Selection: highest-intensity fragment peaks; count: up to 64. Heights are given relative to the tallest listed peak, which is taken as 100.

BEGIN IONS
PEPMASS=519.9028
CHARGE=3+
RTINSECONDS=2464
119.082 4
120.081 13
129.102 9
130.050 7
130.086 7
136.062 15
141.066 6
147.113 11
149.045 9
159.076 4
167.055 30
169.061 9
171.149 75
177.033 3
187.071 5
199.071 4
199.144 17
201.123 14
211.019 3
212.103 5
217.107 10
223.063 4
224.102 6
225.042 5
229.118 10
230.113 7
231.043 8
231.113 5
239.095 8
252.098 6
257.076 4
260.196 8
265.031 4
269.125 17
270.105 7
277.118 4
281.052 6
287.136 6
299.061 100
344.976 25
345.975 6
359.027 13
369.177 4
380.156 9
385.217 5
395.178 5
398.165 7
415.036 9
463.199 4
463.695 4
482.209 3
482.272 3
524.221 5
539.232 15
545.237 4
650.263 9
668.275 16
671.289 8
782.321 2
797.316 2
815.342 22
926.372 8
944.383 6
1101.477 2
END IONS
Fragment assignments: y(1) (147.113) | y(2) (260.196) | y(3) (668.275) | y(4) (797.316) | y(5) (944.383) | b(2) (199.144) | y(1)-H2O (129.102) | y(1)-NH3 (130.086) | y(3)-H2O (650.263) | y(5)-H2O (926.372) | y(5)-H2O++ (463.695) | a(2) (171.149) | int GTQ-H2O (269.125) | int GTQ (287.136) | imm F (120.081)
Candidate: VVEGTQFEC[+305.0682]LK
Probability correct: 0.75
Precursor neutral mass: 1556.687 Da

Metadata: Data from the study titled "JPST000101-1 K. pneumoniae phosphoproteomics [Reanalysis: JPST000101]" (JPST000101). Sample source (organism): Klebsiella pneumoniae. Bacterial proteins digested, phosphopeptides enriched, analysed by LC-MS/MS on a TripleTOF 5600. Sample conditions: extract: phosphopeptide enrichment. Proteolytic enzyme: trypsin. Data acquired on TripleTOF 5600.